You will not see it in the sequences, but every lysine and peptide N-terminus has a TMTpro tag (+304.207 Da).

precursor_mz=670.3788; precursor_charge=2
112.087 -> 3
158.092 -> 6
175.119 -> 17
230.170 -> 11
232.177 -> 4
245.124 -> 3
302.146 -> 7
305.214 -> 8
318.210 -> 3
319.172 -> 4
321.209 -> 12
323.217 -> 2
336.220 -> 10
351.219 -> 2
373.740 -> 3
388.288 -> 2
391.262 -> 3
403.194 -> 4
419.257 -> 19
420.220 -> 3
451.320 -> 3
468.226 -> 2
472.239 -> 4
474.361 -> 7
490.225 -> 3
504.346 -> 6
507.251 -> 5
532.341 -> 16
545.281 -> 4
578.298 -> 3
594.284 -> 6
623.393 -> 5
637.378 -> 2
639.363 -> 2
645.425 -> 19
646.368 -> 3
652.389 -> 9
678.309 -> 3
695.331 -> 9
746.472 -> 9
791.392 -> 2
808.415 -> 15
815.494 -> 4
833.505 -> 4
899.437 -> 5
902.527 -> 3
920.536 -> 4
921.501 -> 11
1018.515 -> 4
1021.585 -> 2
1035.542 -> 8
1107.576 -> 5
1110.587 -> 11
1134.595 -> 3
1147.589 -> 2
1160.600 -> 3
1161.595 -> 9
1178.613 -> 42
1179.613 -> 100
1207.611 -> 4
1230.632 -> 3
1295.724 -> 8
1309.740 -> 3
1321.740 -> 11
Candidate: NILTSSTGSR - high
Molecular formula: C49[13C]7H99N15[15N]2O20
Calculated mass: 1338.7428 Da
Precursor error: +0.2 ppm
Cleavages seen: 8 of 9
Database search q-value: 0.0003
Organism: Mus musculus
Observed mass: 1338.743 Da
Order taken from the database: G8-S9
Fragment assignments: 419.257 b1, 645.425 b3, 175.119 y1, 532.341 b2, 808.415 y8, 921.501 y9, 746.472 b4, 695.331 y7, 305.214 intact tag, 302.146 y3-NH3, 504.346 a2, 594.284 y6, 158.092 y1-NH3, 507.251 y5, 319.172 y3, 815.494 b5-H2O, 920.536 b6, 403.194 y4-NH3, 833.505 b5, 245.124 y2-NH3, 678.309 y7-NH3, 902.527 b6-H2O, 391.262 a1, 420.220 y4, 490.225 y5-NH3, 112.087 imm. R-NH3, 791.392 y8-NH3, 1021.585 b7

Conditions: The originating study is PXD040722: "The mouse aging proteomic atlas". Organism(s): Mus musculus. Sample details: strain: C57BL/6J; genotype: wild type; mixed in run: ages 6, 15, 24 and 30 months. Proteins were cut into peptides with trypsin. Tandem mass spectra were obtained on Orbitrap Fusion Lumos.